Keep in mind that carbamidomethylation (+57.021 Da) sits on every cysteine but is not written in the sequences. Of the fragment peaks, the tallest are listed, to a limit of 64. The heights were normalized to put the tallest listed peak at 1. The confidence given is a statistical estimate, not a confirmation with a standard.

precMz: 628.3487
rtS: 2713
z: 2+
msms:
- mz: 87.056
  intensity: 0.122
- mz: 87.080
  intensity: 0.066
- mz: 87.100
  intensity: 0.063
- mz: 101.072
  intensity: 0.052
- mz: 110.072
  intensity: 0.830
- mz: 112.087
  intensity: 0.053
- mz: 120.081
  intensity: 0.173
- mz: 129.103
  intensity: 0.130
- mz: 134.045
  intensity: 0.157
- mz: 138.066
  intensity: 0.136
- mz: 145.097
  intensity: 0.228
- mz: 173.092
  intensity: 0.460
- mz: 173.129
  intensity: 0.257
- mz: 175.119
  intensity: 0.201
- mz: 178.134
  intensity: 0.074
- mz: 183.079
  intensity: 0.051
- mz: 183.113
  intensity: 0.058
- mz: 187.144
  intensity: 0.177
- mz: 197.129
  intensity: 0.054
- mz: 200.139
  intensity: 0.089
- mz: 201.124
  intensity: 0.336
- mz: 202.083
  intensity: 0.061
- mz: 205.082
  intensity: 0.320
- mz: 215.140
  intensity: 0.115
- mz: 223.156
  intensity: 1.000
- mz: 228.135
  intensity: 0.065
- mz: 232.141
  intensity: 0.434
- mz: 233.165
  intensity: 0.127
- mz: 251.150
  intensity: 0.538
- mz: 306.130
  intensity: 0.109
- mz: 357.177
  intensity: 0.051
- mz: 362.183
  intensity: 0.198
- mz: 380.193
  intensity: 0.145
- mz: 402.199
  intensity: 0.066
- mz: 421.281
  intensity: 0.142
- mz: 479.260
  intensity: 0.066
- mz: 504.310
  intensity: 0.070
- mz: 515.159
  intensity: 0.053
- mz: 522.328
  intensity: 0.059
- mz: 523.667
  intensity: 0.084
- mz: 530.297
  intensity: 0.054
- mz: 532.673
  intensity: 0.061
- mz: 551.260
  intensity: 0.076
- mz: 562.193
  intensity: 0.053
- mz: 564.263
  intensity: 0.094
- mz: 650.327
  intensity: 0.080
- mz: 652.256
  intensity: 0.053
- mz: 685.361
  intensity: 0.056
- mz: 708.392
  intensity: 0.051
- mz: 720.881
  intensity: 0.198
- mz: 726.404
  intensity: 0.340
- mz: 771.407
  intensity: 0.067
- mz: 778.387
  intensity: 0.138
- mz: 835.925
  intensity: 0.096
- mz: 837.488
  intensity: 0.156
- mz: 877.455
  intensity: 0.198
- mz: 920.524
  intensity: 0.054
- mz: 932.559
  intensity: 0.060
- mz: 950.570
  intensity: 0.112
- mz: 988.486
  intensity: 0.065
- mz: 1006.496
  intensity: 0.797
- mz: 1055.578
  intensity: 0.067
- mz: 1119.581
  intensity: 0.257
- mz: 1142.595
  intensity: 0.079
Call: ISNSKPPLLTAD
ID confidence: firm
Mods: none
Monoisotopic mass: 1254.6820 Da
Share of listed intensity explained: 23%
Cleavages seen: 7 of 11
Species: Paracoccus denitrificans
Annotation: 87.06 is immonium N, 134.05 is y1, 173.13 is a2, 183.11 is b2-H2O, 201.12 is b2, 205.08 is y2, 306.13 is y3, 402.20 is b4, 421.28 is internal-PPLL, 522.33 is internal-PPLLT, 530.30 is b5, 708.39 is y7-H2O, 726.40 is y7, 837.49 is b8, 932.56 is b9-H2O, 950.57 is b9, 1055.58 is y10
Probably mixed in: HIEVQVFGDGR (2+, m/z 628.82): 175.12 is y1, 232.14 is y2, 251.15 is b2, 380.19 is b3, 479.26 is b4, 551.26 is y5, 650.33 is y6, 778.39 is y7, 877.46 is y8, 1006.50 is y9, 1119.58 is y10

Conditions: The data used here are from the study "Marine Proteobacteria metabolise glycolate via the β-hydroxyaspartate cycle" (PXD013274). Species of origin: Paracoccus denitrificans PD1222. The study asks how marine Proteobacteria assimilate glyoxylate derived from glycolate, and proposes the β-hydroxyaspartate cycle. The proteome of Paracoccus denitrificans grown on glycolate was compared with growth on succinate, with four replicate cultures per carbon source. Conditions of this sample: strain: PD1222; material: cells; time: mid-exponential phase; extract: SDS lysate, tryptic peptides (SP3). For digestion, trypsin was used. Recorded on Q Exactive.